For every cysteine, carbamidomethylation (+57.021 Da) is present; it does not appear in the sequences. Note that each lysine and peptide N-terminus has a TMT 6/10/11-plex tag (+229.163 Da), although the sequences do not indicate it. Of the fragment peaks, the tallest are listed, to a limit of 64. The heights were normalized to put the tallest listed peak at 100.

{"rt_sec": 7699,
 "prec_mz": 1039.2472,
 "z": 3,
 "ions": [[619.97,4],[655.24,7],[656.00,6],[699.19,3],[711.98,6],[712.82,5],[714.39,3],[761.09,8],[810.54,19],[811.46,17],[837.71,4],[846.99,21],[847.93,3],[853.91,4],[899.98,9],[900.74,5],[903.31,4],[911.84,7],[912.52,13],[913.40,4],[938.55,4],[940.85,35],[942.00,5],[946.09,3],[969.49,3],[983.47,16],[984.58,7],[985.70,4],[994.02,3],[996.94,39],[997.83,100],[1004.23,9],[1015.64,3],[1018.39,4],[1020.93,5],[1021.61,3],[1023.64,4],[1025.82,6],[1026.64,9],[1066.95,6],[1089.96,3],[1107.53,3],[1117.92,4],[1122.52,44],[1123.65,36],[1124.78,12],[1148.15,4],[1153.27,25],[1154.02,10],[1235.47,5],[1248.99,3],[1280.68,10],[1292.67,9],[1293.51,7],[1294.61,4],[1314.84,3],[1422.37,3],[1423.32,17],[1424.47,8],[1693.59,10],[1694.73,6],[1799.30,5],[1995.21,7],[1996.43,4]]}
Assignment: no reliable match
Observed mass: 3114.720 Da

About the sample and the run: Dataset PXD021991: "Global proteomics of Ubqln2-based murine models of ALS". Species listed for the study: Homo sapiens and Mus musculus. Sample details: material: hippocampus; tmt channels: Ubqln2 knockout and wild type littermates mixed; method: TMT10-plex SPS-MS3, Orbitrap Fusion; fraction: 1. The proteins were cleaved with trypsin. Fragmentation was done with CID. Fragments were measured at unit resolution, so match them within 0.5 m/z.